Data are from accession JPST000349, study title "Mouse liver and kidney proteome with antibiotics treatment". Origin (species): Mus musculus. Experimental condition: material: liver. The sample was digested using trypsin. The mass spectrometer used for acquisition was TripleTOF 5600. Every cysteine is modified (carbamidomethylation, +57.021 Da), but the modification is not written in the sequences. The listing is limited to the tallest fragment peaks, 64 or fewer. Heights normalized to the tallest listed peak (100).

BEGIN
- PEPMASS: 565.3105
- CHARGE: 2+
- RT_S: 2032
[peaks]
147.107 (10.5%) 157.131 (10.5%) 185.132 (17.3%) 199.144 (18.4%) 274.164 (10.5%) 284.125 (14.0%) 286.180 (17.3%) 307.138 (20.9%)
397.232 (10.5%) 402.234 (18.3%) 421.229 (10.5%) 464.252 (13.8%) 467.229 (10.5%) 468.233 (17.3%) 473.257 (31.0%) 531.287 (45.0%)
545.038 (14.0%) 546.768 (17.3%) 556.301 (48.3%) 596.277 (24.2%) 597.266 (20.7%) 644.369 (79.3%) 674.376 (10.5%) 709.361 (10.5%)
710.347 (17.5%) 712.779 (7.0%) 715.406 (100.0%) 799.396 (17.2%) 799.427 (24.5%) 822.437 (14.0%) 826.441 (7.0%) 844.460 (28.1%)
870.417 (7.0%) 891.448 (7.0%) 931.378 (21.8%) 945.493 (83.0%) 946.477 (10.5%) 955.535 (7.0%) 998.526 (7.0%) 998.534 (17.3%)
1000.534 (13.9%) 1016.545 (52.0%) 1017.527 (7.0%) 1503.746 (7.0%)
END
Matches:
1. IATEAIENIR - 99%
Elemental formula: C48H84N14O17 | Theoretical neutral mass: 1128.6139 Da | Bonds covered: 6 of 9 | Organism: Mus musculus
Fragment annotation: 157.131 is a2+ | 185.132 is b2+ | 286.180 is b3+ | 464.252 is y8-H2O++ | 473.257 is y8++ | 531.287 is y4+ | 556.301 is prec-H2O++ | 644.369 is y5+ | 715.406 is y6+ | 826.441 is y7-H2O+ | 844.460 is y7+ | 945.493 is y8+ | 998.526 is y9-H2O+ | 1016.545 is y9+